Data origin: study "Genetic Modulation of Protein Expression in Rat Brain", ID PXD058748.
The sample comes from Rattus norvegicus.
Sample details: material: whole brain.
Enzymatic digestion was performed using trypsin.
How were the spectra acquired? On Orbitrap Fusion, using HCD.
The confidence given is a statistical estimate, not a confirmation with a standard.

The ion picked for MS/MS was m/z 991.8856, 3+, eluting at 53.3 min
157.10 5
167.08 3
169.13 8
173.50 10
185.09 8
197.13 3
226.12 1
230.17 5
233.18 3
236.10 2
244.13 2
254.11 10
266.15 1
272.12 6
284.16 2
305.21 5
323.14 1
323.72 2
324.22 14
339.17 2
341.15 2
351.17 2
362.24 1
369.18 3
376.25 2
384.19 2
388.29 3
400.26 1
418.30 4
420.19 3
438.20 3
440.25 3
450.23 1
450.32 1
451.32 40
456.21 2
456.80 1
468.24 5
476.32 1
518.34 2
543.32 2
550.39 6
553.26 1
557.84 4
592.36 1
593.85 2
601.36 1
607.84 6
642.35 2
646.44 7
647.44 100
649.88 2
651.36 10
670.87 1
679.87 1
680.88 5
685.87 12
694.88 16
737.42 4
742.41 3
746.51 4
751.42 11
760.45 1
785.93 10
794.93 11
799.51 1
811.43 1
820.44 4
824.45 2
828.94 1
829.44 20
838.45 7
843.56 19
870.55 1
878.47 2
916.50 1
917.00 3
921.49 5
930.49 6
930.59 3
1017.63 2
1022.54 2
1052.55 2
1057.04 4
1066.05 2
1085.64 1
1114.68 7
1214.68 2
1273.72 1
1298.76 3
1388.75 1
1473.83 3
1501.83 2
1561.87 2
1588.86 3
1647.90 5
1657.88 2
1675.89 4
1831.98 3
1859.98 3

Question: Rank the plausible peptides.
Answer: (tmtpro)-GRPALASQESSLSSPSPSSPVPVK(tmtpro)
Conf.: 0.99

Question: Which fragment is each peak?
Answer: SP-CO internal 157.10 | SP-H2O internal 167.08 | PV-CO internal 169.13 | SP internal 185.09 | PV internal 197.13 | SSP-H2O internal 254.11 | SPV-H2O internal 266.15 | SSP internal 272.12 | SPV internal 284.16 | tag ion 305.21 | y(3) 2+ 324.22 | b(1) 362.24 | SPSP internal 369.18 | b(5) 2+ 400.26 | PALAS internal 440.25 | y(1) 451.32 | PSPSS internal 456.21 | y(6)-H2O 2+ 456.80 | PSSPV internal 468.24 | b(2) 518.34 | b(8) 2+ 543.32 | y(2) 550.39 | PSPSSP internal 553.26 | y(8) 2+ 557.84 | y(9) 2+ 601.36 | b(9) 2+ 607.84 | b(10)-H2O 2+ 642.35 | y(3) 647.44 | y(10) 2+ 649.88 | b(10) 2+ 651.36 | b(11)-H2O 2+ 685.87 | b(11) 2+ 694.88 | b(12)-H2O 2+ 742.41 | y(4) 746.51 | b(12) 2+ 751.42 | b(13)-H2O 2+ 785.93 | b(13) 2+ 794.93 | b(5) 799.51 | b(14)-H2O 2+ 829.44 | b(14) 2+ 838.45 | y(5) 843.56 | b(6) 870.55 | b(15)-NH3 2+ 878.47 | b(16)-H2O 2+ 921.49 | b(16) 2+ 930.49 | y(6) 930.59 | y(7) 1017.63 | b(18) 2+ 1022.54 | y(18) 2+ 1052.55 | b(19)-H2O 2+ 1057.04 | b(19) 2+ 1066.05 | b(8) 1085.64 | y(8) 1114.68 | b(9) 1214.68 | y(10) 1298.76 | b(11) 1388.75 | a(12) 1473.83 | b(12) 1501.83 | b(13) 1588.86 | a(14) 1647.90 | b(14)-H2O 1657.88 | b(14) 1675.89 | a(16) 1831.98 | b(16) 1859.98

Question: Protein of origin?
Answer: ubiquitinyl hydrolase 1 (Usp31, D3ZU27), residues 1038 to 1061.

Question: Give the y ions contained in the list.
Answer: y1, y2, y3, y4, y5, y6, y7, y8, y9, y10 and y18.

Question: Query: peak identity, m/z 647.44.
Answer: The peak at m/z 647.44 is y(3): the last 3 residues (PVK), charge 1+.